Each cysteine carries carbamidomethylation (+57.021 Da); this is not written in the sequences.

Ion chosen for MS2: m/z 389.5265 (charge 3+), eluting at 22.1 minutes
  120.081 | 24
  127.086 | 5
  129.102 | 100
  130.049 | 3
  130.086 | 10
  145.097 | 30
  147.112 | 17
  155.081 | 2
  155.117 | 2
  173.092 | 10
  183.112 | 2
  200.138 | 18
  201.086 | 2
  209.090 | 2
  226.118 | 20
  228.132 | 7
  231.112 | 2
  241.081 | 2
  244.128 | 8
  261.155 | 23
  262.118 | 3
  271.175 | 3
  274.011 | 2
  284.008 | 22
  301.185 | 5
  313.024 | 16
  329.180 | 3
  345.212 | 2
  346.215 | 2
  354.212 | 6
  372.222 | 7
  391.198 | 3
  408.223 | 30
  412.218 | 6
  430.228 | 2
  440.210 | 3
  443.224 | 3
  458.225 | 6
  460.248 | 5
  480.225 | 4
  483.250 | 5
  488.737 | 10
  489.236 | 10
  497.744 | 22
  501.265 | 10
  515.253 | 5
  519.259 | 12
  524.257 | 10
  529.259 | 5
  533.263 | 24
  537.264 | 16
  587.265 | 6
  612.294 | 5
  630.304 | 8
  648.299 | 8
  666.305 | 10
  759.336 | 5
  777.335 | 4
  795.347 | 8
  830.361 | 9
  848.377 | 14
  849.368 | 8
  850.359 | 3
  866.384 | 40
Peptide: TAKAEEEFNK - confident, 99%
Modified residues: none; Monoisotopic mass: 1165.5615 Da; Mass error: -3.3 ppm; Intensity explained: 77%; Protein's organism: Homo sapiens; Neutral mass: 1165.558 Da; Residues whose order the peaks leave open: none
Explained peaks: 120.08 [F immonium]; 129.10 [y1-H2O]; 130.09 [y1-NH3]; 145.10 [a2]; 147.11 [y1]; 155.08 [b2-H2O]; 173.09 [b2]; 200.14 [internal-AK]; 201.09 [internal-AE]; 244.13 [y2-NH3]; 261.16 [y2]; 262.12 [internal-FN]; 271.18 [internal-AKA]; 301.19 [b3]; 329.18 [internal-KAE]; 354.21 [b4-H2O]; 372.22 [b4]; 391.20 [y3-NH3]; 408.22 [y3]; 458.23 [internal-KAEE]; 483.25 [b5-H2O]; 488.74 [y8-H2O++]; 489.24 [y8-H2O++ isotope]; 497.74 [y8++]; 501.27 [b5]; 519.26 [y4-H2O]; 524.26 [y9-H2O++]; 533.26 [y9++]; 537.26 [y4]; 612.29 [b6-H2O]; 630.30 [b6]; 648.30 [y5-H2O]; 666.31 [y5]; 777.34 [y6-H2O]; 795.35 [y6]; 848.38 [y7-H2O]; 866.38 [y7]

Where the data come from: The sample derives from Homo sapiens. Proteolysis: trypsin. Peptides were fragmented with HCD.